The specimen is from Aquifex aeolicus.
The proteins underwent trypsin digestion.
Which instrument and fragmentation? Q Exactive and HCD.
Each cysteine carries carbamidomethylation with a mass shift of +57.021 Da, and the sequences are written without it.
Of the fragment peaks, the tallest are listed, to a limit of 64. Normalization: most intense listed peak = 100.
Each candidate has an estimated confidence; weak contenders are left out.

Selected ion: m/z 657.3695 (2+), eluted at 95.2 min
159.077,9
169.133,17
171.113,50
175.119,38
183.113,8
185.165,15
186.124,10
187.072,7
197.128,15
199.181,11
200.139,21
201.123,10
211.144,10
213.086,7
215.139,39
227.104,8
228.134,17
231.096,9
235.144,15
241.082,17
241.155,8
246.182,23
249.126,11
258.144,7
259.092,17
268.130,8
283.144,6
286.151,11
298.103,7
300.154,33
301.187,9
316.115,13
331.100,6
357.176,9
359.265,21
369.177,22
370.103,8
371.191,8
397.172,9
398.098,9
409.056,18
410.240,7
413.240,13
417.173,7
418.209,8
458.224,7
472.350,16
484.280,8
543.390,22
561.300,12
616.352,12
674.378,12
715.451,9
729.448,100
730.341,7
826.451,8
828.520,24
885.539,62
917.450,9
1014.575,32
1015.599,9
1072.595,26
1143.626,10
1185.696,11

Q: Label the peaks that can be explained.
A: 246.182 = y2 +VK, 359.265 = y3 +L, 472.350 = y4 +I, 543.390 = y5 +A, 729.448 = y7 +AN(deam), 828.520 = y8 +V, 885.539 = y9 +G, 1014.575 = y10 +E, 1143.626 = y11 +E, 171.113 = b2 +GI, 300.154 = b3 +E, 228.134 = internal GVA, 298.103 = internal EEG-H2O, 316.115 = internal EEG, 357.176 = internal EGVA, 371.191 = internal AN(deam)AI, 413.240 = internal N(deam)AIL

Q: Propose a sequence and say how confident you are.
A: GIEEGVAN(deam)AILVK (confidence 98%)

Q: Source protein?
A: Enolase (eno, O66778), residues 323 to 335.

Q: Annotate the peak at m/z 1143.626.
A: The signal at m/z 1143.626 corresponds to y11, namely the last 11 residues (EEGVANAILVK), charge 1+.